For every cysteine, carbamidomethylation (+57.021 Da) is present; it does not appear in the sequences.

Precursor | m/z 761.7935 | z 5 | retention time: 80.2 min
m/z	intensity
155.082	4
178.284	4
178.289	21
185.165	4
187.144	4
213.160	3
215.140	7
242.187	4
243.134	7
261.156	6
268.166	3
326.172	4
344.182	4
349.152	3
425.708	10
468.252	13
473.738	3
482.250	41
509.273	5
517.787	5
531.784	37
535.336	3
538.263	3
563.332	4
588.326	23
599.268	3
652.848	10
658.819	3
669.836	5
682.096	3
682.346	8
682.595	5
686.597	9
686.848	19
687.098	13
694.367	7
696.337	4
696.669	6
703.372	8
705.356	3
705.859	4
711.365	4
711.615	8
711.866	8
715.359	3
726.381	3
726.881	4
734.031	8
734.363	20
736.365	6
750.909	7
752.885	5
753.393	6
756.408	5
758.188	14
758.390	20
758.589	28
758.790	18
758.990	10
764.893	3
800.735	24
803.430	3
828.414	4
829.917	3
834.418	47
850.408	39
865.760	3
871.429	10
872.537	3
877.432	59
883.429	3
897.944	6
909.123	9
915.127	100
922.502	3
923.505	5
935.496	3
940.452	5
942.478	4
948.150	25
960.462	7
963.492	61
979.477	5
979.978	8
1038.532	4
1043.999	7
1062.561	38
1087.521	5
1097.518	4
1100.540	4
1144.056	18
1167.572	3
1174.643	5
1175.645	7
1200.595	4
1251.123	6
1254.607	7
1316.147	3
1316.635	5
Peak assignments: 261.156: y_2 | 883.429: y_7 | 940.452: y_8 | 1087.521: y_9 | 1316.635: y_12 | 658.819: y_12++ | 715.359: y_13++ | 764.893: y_14++ | 897.944: y_16++ | 979.477: y_17++ | 1043.999: y_18++ | 696.337: y_18+++ | 1100.540: y_19++ | 734.031: y_19+++ | 1144.056: y_20++ | 1200.595: y_21++ | 800.735: y_21+++ | 1251.123: y_22++ | 834.418: y_22+++ | 877.432: y_23+++ | 915.127: y_24+++ | 948.150: y_25+++ | 736.365: b_7 | 850.408: b_8 | 425.708: b_8++ | 963.492: b_9 | 482.250: b_9++ | 1062.561: b_10 | 531.784: b_10++ | 1175.645: b_11 | 588.326: b_11++ | 652.848: b_12++ | 703.372: b_13++ | 803.430: b_15++ | 155.082: b_2-H2O | 473.738: b_9-NH3++ | 694.367: b_13-H2O++ | 750.909: b_14-H2O++ | 935.496: a_9 | 758.188: parent-H2O^5 | 758.390: parent-NH3^5 | 185.165: internal-LV-CO | 187.144: internal-TI-CO | 213.160: internal-LV | 215.140: internal-TI | 243.134: internal-LE | 326.172: internal-LET-H2O | 344.182: internal-LET | 696.669: y_18+++ M+1 | 734.363: y_19+++ M+1 | 758.589: parent-NH3^5 M+1 | 758.790: parent-NH3^5 M+2 | 758.990: parent-NH3^5 M+3 | 979.978: y_17++ M+1
Peptide: ATHPTVENLVLETISLEYHEVLSAAFGHQVEENK, probability 0.99
PTMs: none | Formula: C169H262N44O56 | Precursor error: +8.0 ppm | Share of listed intensity explained: 76% | Protein's organism: Escherichia coli

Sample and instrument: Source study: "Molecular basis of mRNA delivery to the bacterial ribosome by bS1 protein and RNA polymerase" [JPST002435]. Organism: Escherichia coli. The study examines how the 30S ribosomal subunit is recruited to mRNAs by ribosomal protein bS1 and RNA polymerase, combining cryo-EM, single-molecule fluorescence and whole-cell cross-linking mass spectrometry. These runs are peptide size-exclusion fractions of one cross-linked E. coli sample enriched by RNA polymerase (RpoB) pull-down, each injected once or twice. Conditions of this sample: fraction: peptide SEC fraction 5. The protease used was trypsin. Recorded with HCD fragmentation (instrument: Orbitrap Fusion Lumos).